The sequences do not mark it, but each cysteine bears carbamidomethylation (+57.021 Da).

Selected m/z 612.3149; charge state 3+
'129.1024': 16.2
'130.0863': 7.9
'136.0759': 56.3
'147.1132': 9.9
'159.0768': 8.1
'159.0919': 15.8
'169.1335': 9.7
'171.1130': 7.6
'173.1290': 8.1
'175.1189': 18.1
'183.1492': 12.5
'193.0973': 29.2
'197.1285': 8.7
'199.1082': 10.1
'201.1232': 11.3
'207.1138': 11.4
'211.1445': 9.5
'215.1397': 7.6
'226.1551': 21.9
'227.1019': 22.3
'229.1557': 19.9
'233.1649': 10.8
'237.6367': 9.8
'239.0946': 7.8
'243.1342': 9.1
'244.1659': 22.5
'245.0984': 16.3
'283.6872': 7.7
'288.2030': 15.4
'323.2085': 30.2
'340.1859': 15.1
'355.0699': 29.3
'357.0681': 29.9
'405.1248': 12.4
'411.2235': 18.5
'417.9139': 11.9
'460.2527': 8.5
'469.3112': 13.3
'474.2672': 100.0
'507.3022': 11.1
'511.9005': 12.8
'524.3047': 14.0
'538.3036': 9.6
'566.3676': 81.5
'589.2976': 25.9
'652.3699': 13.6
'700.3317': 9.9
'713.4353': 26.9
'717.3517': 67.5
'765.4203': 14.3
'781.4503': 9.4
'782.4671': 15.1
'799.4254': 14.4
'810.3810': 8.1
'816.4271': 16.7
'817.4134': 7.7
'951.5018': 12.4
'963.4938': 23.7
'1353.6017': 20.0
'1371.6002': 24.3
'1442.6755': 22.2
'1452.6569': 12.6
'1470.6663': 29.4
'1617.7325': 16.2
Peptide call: GYPEIALQFVQDPTTR 0.90
Molecular formula: C83H127N21O26
Calculated monoisotopic mass: 1833.9261 Da
Precursor mass error: -1.8 ppm
Share of listed intensity explained: 36%
Backbone bonds with an ion: 6 of 15
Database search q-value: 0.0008
Taxon: Sordaria macrospora
Stretches of unproven order: G1-Q8, P13-T15
Annotated peaks: immonium Y 136.0759; y1+ 175.1189; a2+ 193.0973; y4++ 237.6367; PEI internal 340.1859; PEIA internal 411.2235; ALQF internal 460.2527; y4+ 474.2672; PEIAL internal 524.3047; y5+ 589.2976; PEIALQ internal 652.3699; y6-NH3+ 700.3317; y6+ 717.3517; y14-NH3++ 799.4254; y7+ 816.4271; y8+ 963.4938

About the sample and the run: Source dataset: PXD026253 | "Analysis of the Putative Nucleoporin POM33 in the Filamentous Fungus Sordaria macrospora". The sample was taken from Sordaria macrospora. Experimental condition: material: mycelium; medium: biomalt maize medium (BMM), liquid; time: 3 days growth; extract: anti-TagRFP-T pulldown, in-gel tryptic digest. Proteolytic enzyme: trypsin. Note that the instrument was Q Exactive HF. Charge deconvolution was applied to those fragments whose charge was readable.